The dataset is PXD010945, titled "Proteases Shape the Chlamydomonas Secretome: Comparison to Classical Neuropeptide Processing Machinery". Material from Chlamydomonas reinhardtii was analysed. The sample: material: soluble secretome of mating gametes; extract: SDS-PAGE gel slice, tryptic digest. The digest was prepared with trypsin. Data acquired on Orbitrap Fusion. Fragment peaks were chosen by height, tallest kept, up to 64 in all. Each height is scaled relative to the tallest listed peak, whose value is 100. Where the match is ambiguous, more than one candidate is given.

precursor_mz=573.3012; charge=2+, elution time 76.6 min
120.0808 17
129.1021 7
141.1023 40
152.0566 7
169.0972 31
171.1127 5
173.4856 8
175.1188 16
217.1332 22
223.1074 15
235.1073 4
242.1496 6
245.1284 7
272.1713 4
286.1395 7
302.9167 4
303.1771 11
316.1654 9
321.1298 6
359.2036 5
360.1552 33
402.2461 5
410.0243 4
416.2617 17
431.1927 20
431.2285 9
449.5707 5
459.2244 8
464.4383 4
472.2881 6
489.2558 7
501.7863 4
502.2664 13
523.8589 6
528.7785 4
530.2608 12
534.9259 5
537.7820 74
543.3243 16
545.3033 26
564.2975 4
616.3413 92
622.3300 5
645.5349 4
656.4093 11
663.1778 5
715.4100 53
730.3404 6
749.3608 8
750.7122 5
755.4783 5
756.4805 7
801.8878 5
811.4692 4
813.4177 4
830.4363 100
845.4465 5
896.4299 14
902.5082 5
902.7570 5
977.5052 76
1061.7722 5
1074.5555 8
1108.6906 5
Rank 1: APFDVAELQR
Confidence in the match: 0.99
Molecular formula: C51H80N14O16; Precursor mass error: +0.2 ppm; Cleavages seen: 9 of 9; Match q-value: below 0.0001; Protein: Acyl-coenzyme A oxidase (CHLRE_11g467350v5, A0A2K3D821); Taxon: Chlamydomonas reinhardtii; Precursor neutral mass: 1144.588 Da; Stretches of unproven order: none
Peak labels:
m/z 175.1188: y1
m/z 303.1771: y2
m/z 416.2617: y3
m/z 545.3033: y4
m/z 616.3413: y5
m/z 715.4100: y6
m/z 830.4363: y7
m/z 977.5052: y8
m/z 489.2558: y8^2+
m/z 1074.5555: y9
m/z 537.7820: y9^2+
m/z 169.0972: b2
m/z 316.1654: b3
m/z 431.1927: b4
m/z 530.2608: b5
m/z 730.3404: b7
m/z 813.4177: y7-NH3
m/z 528.7785: y9-H2O^2+
m/z 141.1023: a2
m/z 502.2664: a5
m/z 564.2975: p-H2O^2+
m/z 171.1127: internal VA
m/z 217.1332: internal PF-CO
m/z 242.1496: internal LQ
m/z 245.1284: internal PF
m/z 286.1395: internal DVA
m/z 360.1552: internal PFD
m/z 459.2244: internal PFDV
m/z 120.0808: imm. F